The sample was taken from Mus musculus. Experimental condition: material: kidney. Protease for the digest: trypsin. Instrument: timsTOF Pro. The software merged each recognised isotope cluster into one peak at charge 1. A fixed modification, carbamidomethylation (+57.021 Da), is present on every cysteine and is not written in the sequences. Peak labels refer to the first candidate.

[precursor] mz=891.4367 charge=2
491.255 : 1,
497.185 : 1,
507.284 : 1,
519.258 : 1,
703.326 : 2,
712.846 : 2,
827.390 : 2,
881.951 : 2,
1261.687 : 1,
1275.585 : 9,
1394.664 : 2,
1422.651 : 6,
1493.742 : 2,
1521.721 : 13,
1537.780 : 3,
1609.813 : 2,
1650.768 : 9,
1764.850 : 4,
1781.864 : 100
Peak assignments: 507.28 = y4 | 497.19 = b4 | 1275.59 = b10 | 1422.65 = b11 | 1521.72 = b12 | 1650.77 = b13 | 703.33 = b11-17^2 | 1394.66 = a11 | 1781.86 = precursor
Top hit: ACHQLHQEGK(hib)FVEL
Confidence in the match: 40%
Measured neutral mass: 1780.859 Da